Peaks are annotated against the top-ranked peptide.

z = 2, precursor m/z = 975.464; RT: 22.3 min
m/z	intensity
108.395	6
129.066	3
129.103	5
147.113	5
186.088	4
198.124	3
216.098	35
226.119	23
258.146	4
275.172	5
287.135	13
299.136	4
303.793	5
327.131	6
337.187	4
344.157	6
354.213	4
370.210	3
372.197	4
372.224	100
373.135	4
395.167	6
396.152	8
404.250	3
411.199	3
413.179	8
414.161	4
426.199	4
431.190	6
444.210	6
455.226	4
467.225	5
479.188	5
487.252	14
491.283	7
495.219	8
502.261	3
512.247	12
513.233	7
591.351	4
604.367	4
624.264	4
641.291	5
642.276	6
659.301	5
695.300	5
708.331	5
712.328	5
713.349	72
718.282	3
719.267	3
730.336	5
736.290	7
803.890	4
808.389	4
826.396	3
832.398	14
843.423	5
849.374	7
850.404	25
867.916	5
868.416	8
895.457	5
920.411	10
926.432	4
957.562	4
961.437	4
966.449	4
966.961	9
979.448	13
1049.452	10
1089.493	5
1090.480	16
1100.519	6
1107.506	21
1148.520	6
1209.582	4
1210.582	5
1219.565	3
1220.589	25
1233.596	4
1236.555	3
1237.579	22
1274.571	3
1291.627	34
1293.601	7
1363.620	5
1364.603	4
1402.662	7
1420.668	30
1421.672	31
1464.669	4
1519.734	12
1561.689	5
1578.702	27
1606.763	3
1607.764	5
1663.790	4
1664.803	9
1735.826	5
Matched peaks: 129.066 AG internal, 129.103 y1-H2O, 147.113 y1, 186.088 NA internal, 198.124 PQ-CO internal, 216.098 b2, 226.119 PQ internal, 258.146 y2-NH3, 275.172 y2, 287.135 b3, 327.131 b4-NH3, 344.157 b4, 354.213 y3-H2O, 372.224 y3, 395.167 QEH internal, 413.179 b5-H2O, 414.161 b5-NH3, 431.190 b5, 479.188 HPED internal, 487.252 y4, 512.247 b6-H2O, 513.233 b6-NH3, 641.291 b7-H2O, 642.276 b7-NH3, 659.301 b7, 712.328 b8-H2O, 713.349 y6, 730.336 b8, 803.890 y14++, 826.396 b9-NH3, 832.398 y15++, 843.423 b9, 850.404 y7, 867.916 y16++, 868.416 y16++ 13C, 961.437 y8-H2O, 966.449 precursor-H2O++, 979.448 y8, 1089.493 y9-H2O, 1090.480 y9-NH3, 1100.519 b11, 1107.506 y9, 1209.582 a12, 1210.582 a12 13C, 1219.565 b12-H2O, 1220.589 y10, 1237.579 b12, 1291.627 y11, 1402.662 y12-H2O, 1420.668 y12, 1421.672 y12 13C, 1519.734 y13, 1561.689 b15-NH3, 1578.702 b15, 1606.763 y14, 1607.764 y14 13C, 1663.790 y15, 1664.803 y15 13C
Possible identities:
  TNAGSVEAIQEHPEDPQK	near certain, 99%
PTMs: none
Calculated mass: 1948.9126 Da
Share of listed intensity explained: 78%
Bond coverage: 15 of 17
Protein match: Lethal(2) giant larvae protein homolog 1-like isoform X1 (LOC116296285, A0A6P8I5D4)
Position in protein: 185-202
Observed mass: 1948.913 Da

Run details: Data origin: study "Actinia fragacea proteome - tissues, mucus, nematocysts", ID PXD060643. Species of origin: Actinia fragacea. Sample conditions: extract: SDT buffer protein extract, trypsin digest. Enzymatic digestion was performed using trypsin. Recorded with HCD fragmentation (instrument: Q Exactive HF).